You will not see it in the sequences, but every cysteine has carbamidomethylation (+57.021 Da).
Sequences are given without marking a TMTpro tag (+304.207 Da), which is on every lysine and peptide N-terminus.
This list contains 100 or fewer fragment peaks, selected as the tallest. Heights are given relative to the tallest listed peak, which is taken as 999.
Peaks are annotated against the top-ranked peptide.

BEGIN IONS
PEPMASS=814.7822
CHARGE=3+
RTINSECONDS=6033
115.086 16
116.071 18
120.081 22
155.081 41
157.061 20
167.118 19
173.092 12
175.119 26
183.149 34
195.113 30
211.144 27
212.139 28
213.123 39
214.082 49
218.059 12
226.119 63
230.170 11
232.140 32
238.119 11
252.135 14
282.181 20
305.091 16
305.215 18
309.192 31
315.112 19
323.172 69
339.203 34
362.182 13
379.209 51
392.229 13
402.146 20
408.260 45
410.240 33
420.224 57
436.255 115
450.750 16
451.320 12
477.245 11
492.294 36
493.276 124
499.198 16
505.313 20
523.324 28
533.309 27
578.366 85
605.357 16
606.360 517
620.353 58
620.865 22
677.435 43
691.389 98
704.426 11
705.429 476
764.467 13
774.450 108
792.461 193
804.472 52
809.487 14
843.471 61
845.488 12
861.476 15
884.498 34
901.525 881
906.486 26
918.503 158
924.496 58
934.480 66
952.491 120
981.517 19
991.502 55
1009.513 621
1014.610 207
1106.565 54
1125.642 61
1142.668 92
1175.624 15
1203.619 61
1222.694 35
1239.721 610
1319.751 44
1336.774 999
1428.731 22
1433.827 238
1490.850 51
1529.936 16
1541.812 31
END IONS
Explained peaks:
* 175.119 = y1 +R
* 232.140 = y2 +G
* 379.209 = y3 +F
* 492.294 = y4 +I
* 620.353 = y5 +Q
* 691.389 = y6 +A
* 804.472 = y7 +L
* 901.525 = y8 +P
* 1014.610 = y9 +L
* 1142.668 = y10 +Q
* 1239.721 = y11 +P
* 1336.774 = y12 +P
* 1433.827 = y13 +P
* 1490.850 = y14 +G
* 436.255 = b1 +M
* 493.276 = b2 +G
* 606.360 = b3 +L
* 705.429 = b4 +V
* 792.461 = b5 +S
* 952.491 = b6 +C
* 1009.513 = b7 +G
* 1106.565 = b8 +P
* 1203.619 = b9 +P
* 1428.731 = b11 +PQ
* 1541.812 = b12 +L
* 362.182 = y3-NH3
* 884.498 = y8-NH3
* 1125.642 = y10-NH3
* 1222.694 = y11-NH3
* 1319.751 = y12-NH3
* 774.450 = b5-H2O
* 934.480 = b6-H2O
* 991.502 = b7-H2O
* 408.260 = a1
* 578.366 = a3
* 677.435 = a4
* 764.467 = a5
* 924.496 = a6
* 981.517 = a7
* 1175.624 = a9
* 155.081 = int. GP
* 167.118 = int. PP-CO
* 183.149 = int. LP-CO
* 195.113 = int. PP
* 211.144 = int. LP
* 218.059 = int. CG
* 226.119 = int. PQ
* 252.135 = int. GPP
* 282.181 = int. PLA
* 305.091 = int. SCG
* 315.112 = int. CGP
* 323.172 = int. PPQ
* 339.203 = int. PQL
* 402.146 = int. SCGP
* 410.240 = int. PLAQ
* 420.224 = int. PPPQ
* 523.324 = int. PLAQI
* 533.309 = int. PPPQL
* 120.081 = immonium F
* 305.215 = tag ion
Candidate: MGLVSCGPPPQLPLAQIFGR (confident, 99%)
PTMs: only the fixed ones | Molecular formula: C104[13C]7H181N27[15N]2O28S2 | Precursor mass error: -0.0 ppm | Protein: Brevican core protein (Bcan, P55068) | Species: Rattus norvegicus | Neutral mass: 2441.325 Da | Residues the ladder does not order: none

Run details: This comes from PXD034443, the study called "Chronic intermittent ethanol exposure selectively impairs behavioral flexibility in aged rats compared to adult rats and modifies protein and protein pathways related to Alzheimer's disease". Organism of origin: Rattus norvegicus. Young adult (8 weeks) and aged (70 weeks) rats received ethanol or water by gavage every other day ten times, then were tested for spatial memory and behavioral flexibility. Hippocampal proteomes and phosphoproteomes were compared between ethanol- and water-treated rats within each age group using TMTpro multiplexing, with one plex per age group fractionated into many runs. Recorded for this sample: material: hippocampus; time: aged (70 weeks old at start); tmt mix: ethanol gavage and water gavage rats; fraction: 3. Digestion: trypsin. Spectra were acquired on Q Exactive HF.